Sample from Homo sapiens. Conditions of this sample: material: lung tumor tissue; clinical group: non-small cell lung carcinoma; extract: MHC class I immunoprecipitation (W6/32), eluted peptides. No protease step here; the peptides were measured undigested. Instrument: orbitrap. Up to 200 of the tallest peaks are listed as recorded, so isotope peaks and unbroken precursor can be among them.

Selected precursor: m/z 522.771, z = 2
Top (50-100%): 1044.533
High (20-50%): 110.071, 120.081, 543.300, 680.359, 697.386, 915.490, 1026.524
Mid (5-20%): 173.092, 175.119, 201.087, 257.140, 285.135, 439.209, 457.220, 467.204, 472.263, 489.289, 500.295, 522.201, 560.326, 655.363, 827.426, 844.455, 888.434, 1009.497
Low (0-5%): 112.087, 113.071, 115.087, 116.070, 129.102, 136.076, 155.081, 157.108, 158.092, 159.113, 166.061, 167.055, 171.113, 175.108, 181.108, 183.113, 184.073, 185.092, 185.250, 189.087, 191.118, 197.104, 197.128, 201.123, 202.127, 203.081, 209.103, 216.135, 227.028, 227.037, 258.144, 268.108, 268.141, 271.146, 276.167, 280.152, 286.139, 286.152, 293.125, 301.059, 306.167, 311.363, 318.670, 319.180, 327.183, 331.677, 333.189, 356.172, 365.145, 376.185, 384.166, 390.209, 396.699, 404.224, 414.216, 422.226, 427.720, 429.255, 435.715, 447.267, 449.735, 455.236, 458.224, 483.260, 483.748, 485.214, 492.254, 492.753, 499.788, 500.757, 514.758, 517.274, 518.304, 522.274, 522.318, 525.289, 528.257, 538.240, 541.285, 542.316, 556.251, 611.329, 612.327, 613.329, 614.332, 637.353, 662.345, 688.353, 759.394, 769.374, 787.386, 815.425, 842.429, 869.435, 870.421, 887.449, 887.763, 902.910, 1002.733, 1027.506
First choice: EAFHAGRTR
Confidence in the match: 99%
Modifications: none
Calculated monoisotopic mass: 1043.5261 Da
Explained intensity: 69%
Source protein: Aldehyde dehydrogenase family 3 member B1 (ALDH3B1, P43353)
Organism: Homo sapiens
Peaks accounted for:
m/z 110.071: immonium H
m/z 112.087: immonium R-NH3
m/z 120.081: immonium F
m/z 157.108: y1-H2O
m/z 158.092: y1-NH3
m/z 173.092: a2
m/z 175.119: y1
m/z 181.108: int(HA-CO)
m/z 201.087: b2
m/z 209.103: int(HA)
m/z 257.140: int(FH-CO)
m/z 258.144: int(FH-CO) isotope
m/z 276.167: y2
m/z 285.135: int(FH)
m/z 286.139: int(FH) isotope
m/z 356.172: int(AFH)
m/z 376.185: b7-H2O++
m/z 414.216: y7-NH3++
m/z 422.226: int(HAGR)
m/z 435.715: b8++
m/z 449.735: y8-NH3++
m/z 457.220: a4
m/z 458.224: a4 isotope
m/z 467.204: b4-H2O
m/z 472.263: y4-NH3
m/z 485.214: b4
m/z 489.289: y4
m/z 528.257: a5
m/z 538.240: b5-H2O
m/z 542.316: y5-H2O
m/z 543.300: y5-NH3
m/z 556.251: b5
m/z 560.326: y5
m/z 680.359: y6-NH3
m/z 697.386: y6
m/z 769.374: b7
m/z 827.426: y7-NH3
m/z 842.429: a8
m/z 844.455: y7
m/z 870.421: b8
m/z 915.490: y8
m/z 1044.533: prec